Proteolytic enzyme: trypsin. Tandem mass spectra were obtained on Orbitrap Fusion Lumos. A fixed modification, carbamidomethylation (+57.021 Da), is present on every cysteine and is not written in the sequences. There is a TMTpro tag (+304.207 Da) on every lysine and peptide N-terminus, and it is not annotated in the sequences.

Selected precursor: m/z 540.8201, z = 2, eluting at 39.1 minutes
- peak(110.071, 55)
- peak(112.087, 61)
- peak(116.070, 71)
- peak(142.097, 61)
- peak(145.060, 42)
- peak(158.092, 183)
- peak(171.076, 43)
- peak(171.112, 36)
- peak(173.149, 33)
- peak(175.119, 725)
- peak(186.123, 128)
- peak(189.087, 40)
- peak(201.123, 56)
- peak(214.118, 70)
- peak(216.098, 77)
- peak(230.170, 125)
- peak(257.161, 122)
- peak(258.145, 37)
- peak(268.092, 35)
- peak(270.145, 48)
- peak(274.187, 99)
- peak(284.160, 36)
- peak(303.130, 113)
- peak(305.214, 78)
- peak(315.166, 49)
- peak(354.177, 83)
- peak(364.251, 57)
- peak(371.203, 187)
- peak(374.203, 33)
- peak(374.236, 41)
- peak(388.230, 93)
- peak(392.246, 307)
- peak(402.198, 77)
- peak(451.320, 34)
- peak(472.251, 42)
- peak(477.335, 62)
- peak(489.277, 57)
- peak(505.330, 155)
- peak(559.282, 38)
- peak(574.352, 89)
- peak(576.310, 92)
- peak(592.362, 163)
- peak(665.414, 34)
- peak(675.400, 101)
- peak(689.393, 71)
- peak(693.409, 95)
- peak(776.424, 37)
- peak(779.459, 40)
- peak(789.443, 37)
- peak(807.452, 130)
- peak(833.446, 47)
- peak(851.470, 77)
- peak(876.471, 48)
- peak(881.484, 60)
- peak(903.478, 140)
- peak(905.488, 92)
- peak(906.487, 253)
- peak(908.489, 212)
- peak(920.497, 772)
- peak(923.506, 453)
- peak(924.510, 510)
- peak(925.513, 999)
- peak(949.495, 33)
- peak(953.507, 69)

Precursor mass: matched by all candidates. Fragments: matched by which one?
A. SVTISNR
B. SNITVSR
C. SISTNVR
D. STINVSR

C, sequence SISTNVR. b and y ion matches: 5 for A, 3 for B, 11 for C and 3 for D.

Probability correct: 99%
Explained peaks: [(175.119, "y1"), (392.246, "b1"), (371.203, "y3-NH3"), (158.092, "y1-NH3"), (592.362, "b3"), (505.330, "b2"), (807.452, "b5"), (257.161, "y2-NH3"), (303.130, "STN internal"), (675.400, "b4-H2O"), (274.187, "y2"), (693.409, "b4"), (388.230, "y3"), (576.310, "y5"), (574.352, "b3-H2O"), (305.214, "whole tag"), (402.198, "STNV internal"), (689.393, "y6"), (477.335, "a2"), (112.087, "imm R-NH3"), (364.251, "a1"), (489.277, "y4"), (315.166, "TNV internal"), (472.251, "y4-NH3"), (779.459, "a5"), (559.282, "y5-NH3"), (789.443, "b5-H2O"), (665.414, "a4")]